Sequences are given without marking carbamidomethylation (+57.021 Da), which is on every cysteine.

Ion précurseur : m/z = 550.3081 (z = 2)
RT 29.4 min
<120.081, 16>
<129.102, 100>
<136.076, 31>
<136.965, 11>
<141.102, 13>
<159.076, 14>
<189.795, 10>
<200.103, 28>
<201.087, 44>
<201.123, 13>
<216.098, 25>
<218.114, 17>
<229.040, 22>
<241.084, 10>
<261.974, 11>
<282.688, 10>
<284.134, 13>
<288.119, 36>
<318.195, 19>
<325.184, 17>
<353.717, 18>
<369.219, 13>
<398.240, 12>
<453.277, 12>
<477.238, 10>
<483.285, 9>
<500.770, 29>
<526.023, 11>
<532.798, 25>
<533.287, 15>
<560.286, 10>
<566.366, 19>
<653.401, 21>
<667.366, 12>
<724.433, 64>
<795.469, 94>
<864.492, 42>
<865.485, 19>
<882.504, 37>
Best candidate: KPVQISAASQA, probability 0.99
Modified residues: none | Molecular formula: C47H82N14O16 | Precursor mass error: -1.5 ppm | Intensity explained: 57% | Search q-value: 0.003 | Protein's organism: Homo sapiens | Measured neutral mass: 1098.602 Da | Peptide ends: one end was not made by the enzyme | Order taken from the database: K1-Q4, Q10-A11
Fragment assignments: 218.114 [y2+ +QA] | 453.277 [b4+] | 566.366 [b5+ +I] | 653.401 [b6+ +S] | 724.433 [b7+ +A] | 795.469 [b8+ +A] | 398.240 [b8++] | 882.504 [b9+ +S] | 200.103 [y2-H2O+] | 201.087 [y2-NH3+] | 288.119 [y3-NH3+] | 318.195 [b6-H2O++] | 353.717 [b7-H2O++] | 864.492 [b9-H2O+] | 865.485 [b9-NH3+] | 159.076 [int. SA] | 201.123 [int. IS] | 216.098 [int. SQ]

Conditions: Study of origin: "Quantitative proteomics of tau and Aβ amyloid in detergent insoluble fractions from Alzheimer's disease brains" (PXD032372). Sample organism: Homo sapiens. The sample: material: frontal cortex; clinical group: Alzheimer's disease. The proteins underwent Lys-N digestion. How were the spectra acquired? On Orbitrap Eclipse, using HCD.